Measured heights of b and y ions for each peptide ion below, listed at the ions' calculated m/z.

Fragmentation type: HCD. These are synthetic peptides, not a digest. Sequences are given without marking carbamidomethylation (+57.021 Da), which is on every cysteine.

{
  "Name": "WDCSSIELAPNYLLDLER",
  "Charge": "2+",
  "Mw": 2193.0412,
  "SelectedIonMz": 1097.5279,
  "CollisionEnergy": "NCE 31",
  "productMz": [175.119, 302.114, 304.162, 417.246, 462.144, 532.273, 645.357, 749.292, 758.441, 878.335, 921.504, 991.419, 1035.547, 1062.456, 1132.600, 1203.637, 1316.721, 1445.763, 1558.848, 1645.880, 1732.912],
  "ab": [9, 7, 3, 21, 13, 7, 5, 4, 6, 2, 4, 3, 3, 2, 100, 52, 29, 31, 9, 6, 6],
  "assignment": ["y1", "b2", "y2", "y3", "b3", "y4", "y5", "b6", "y6", "b7", "y7", "b8", "y8", "b9", "y9", "y10", "y11", "y12", "y13", "y14", "y15"]
}

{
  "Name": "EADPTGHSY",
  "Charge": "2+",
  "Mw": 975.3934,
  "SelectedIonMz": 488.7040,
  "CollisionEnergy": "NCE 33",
  "productMz": [182.081, 201.087, 269.113, 316.114, 331.151, 388.664, 406.172, 463.194, 564.241, 661.294, 776.321, 847.358],
  "ab": [12, 11, 12, 4, 100, 4, 24, 34, 50, 95, 19, 4],
  "assignment": ["y1", "b2", "y2", "b3", "y6²⁺", "y7²⁺", "y3", "y4", "y5", "y6", "y7", "y8"]
}

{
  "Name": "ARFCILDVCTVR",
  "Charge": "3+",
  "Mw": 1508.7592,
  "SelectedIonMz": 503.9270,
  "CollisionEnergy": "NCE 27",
  "productMz": [175.119, 228.146, 268.126, 274.187, 317.671, 324.668, 375.235, 381.210, 431.726, 438.723, 488.258, 488.268, 535.266, 634.334, 648.329, 668.331, 749.361, 761.413, 862.445, 876.440, 975.508, 975.529],
  "ab": [6, 2, 11, 4, 8, 7, 21, 5, 2, 5, 2, 2, 100, 36, 81, 2, 96, 13, 22, 47, 7, 7],
  "assignment": ["y1", "b2", "b4²⁺", "y2", "y5²⁺", "b5²⁺", "y3", "b6²⁺", "y7²⁺", "b7²⁺", "b8²⁺", "y8²⁺", "y4", "y5", "b5", "b11²⁺", "y6", "b6", "y7", "b7", "b8", "y8"]
}